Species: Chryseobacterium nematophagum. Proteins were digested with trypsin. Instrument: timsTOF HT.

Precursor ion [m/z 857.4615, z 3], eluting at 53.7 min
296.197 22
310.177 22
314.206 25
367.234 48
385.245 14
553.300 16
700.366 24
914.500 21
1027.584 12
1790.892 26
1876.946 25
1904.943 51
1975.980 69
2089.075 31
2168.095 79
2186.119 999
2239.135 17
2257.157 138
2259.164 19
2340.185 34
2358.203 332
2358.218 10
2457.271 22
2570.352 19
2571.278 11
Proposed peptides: {"LVTAPLANGTFNTQDLTLFKDYK": "99%"}
PTMs: none
Elemental formula: C118H184N28O36
Monoisotopic mass: 2569.3428 Da
Error: +7.7 ppm
Intensity explained: 97%
Backbone bonds with an ion: 13 of 22
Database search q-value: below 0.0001
Neutral mass: 2569.363 Da
Order not shown by the fragments: G9-D15, T17-L18, K20-D21, Y22-K23
Explained peaks:
310.177 y2
553.300 y4
700.366 y5
914.500 y7
1027.584 y8
1790.892 y15
1904.943 y16
1975.980 y17
2089.075 y18
2186.119 y19
2257.157 y20
2358.203 y21
2457.271 y22
314.206 b3
385.245 b4
2168.095 y19-H2O
2239.135 y20-H2O
2340.185 y21-H2O
296.197 b3-H2O
367.234 b4-H2O
2570.352 prec